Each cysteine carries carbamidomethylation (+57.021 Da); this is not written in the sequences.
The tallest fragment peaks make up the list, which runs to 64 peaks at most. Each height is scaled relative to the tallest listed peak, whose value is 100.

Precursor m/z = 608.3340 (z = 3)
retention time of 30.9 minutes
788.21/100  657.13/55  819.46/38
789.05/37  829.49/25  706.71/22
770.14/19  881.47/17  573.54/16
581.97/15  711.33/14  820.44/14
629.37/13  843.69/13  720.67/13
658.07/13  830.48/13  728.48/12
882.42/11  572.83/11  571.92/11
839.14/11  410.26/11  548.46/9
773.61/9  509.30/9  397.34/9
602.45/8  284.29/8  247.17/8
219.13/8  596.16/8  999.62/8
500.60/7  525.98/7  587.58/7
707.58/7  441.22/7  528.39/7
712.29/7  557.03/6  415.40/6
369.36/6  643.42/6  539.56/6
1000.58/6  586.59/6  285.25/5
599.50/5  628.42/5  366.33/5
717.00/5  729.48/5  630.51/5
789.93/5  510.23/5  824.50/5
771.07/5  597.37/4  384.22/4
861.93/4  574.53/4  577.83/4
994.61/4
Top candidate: HFVPTELGITVTHLMK - high, 99%
Theoretical neutral mass: 1821.9811 Da
Error: -0.5 ppm
Intensity explained: 34%
Bonds covered: 13 of 15
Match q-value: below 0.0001
Protein match: DNA topoisomerase 1 (topA, A0AAC9QXI7)
Protein positions: 500-515
Measured neutral mass: 1821.980 Da
Stretches of unproven order: P4-E6
Fragment ions:
| m/z | ion |
|---|---|
| 384.22 | b3 |
| 415.40 | y7²⁺ |
| 441.22 | b8²⁺ |
| 528.39 | y4 |
| 548.46 | b10²⁺ |
| 602.45 | prec-H2O³⁺ |
| 629.37 | y5 |
| 630.51 | y5 13C |
| 711.33 | b6 |
| 712.29 | b6 13C |
| 717.00 | b13²⁺ |
| 720.67 | y13²⁺ |
| 728.48 | y6 |
| 729.48 | y6 13C |
| 770.14 | y14²⁺ |
| 773.61 | b14²⁺ |
| 824.50 | b7 |
| 829.49 | y7 |
| 830.48 | y7 13C |
| 839.14 | b15²⁺ |
| 843.69 | y15²⁺ |
| 881.47 | b8 |
| 882.42 | b8 13C |
| 994.61 | b9 |
| 999.62 | y9 |
| 1000.58 | y9 13C |

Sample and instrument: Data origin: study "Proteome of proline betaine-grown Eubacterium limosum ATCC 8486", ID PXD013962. The biological source of the sample is Eubacterium limosum. Experimental condition: strain: ATCC 8486; material: cells; medium: defined medium with 50 mM proline betaine; treatment: growth substrate proline betaine. Enzyme used for proteolysis: trypsin. Acquired on Orbitrap Fusion. Low-resolution MS/MS; allow 0.5 m/z on fragment masses.